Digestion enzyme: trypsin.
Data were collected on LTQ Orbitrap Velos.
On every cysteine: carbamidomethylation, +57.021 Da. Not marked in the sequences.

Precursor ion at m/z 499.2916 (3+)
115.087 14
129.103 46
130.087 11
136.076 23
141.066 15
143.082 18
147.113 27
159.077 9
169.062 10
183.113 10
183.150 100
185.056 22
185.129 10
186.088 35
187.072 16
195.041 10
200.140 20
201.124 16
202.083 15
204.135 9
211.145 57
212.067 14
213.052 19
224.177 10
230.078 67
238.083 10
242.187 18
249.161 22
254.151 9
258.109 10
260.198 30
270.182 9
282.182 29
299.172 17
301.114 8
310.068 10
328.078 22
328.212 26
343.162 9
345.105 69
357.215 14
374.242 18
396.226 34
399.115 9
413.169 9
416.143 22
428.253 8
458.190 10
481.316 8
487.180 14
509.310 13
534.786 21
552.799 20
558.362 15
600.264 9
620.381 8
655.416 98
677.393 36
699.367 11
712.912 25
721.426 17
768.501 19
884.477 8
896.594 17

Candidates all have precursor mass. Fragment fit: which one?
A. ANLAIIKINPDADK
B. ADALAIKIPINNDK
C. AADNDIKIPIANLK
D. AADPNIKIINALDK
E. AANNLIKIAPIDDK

The answer is C, AADNDIKIPIANLK. How many b and y ions match? 4 for A, 4 for B, 14 for C, 5 for D and 5 for E.

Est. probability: 99%
Peak identities: 115.087 (a2) | 129.103 (y1-H2O) | 130.087 (y1-NH3) | 143.082 (b2) | 147.113 (y1) | 242.187 (y2-H2O) | 258.109 (b3) | 260.198 (y2) | 282.182 (internal PIA) | 299.172 (internal IAN) | 301.114 (internal ADN) | 328.212 (y6++) | 343.162 (internal NDI) | 345.105 (internal DND) | 357.215 (y3-NH3) | 374.242 (y3) | 396.226 (internal PIAN) | 416.143 (internal ADND) | 428.253 (y4-NH3) | 458.190 (internal DNDI) | 487.180 (b5) | 509.310 (internal PIANL) | 558.362 (y5) | 600.264 (b6) | 655.416 (y6) | 677.393 (y12++) | 712.912 (y13++) | 768.501 (y7) | 896.594 (y8)